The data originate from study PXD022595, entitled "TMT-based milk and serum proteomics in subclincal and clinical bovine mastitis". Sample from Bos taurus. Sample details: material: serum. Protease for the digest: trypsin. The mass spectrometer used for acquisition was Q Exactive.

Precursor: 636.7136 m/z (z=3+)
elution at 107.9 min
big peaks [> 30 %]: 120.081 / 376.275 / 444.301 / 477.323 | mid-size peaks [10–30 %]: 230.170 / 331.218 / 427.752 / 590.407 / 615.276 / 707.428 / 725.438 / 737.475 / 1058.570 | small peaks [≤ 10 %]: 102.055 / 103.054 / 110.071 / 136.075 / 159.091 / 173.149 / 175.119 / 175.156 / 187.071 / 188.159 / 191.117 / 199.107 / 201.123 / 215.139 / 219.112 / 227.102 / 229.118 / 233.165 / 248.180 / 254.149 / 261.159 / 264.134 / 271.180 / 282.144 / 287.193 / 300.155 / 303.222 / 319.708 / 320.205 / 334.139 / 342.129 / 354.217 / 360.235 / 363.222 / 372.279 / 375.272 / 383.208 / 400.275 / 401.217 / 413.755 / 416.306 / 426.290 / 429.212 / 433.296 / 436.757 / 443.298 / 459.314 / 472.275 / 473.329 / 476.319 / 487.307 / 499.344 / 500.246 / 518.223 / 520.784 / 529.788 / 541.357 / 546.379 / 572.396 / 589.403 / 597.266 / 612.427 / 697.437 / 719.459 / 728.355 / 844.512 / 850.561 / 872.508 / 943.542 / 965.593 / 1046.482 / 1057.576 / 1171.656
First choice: (tmt)-TIPPSFADIFLTK(tmt)
Estimated confidence: high, 99%
Modifications: a TMT 6/10/11-plex tag on the N-terminus and a TMT 6/10/11-plex tag on K13; Monoisotopic mass: 1907.1174 Da; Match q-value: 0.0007; Observed mass: 1907.119 Da; Termini: one end was not made by the enzyme; Order not shown by the fragments: P4-S5
Annotation: {"376.275": "y1", "477.323": "y2", "590.407": "y3", "737.475": "y4", "850.561": "y5", "965.593": "y6", "331.218": "b1", "444.301": "b2", "541.357": "b3", "725.438": "b5", "872.508": "b6", "943.542": "b7", "1058.570": "b8", "1171.656": "b9", "459.314": "y2-H2O", "572.396": "y3-H2O", "287.193": "y3-NH3^2+", "719.459": "y4-H2O", "360.235": "y4-H2O^2+", "426.290": "b2-H2O", "707.428": "b5-H2O", "303.222": "a1", "416.306": "a2", "844.512": "a6", "187.071": "int AD", "191.117": "int FA-CO", "201.123": "int DI-CO", "215.139": "int LT", "219.112": "int FA", "229.118": "int DI", "233.165": "int IF-CO", "261.159": "int IF", "264.134": "int PPS-H2O", "282.144": "int PPS", "300.155": "int ADI", "334.139": "int FAD", "429.212": "int PPSF", "500.246": "int PPSFA", "518.223": "int PSFAD", "615.276": "int PPSFAD", "120.081": "immonium F", "230.170": "tag ion"}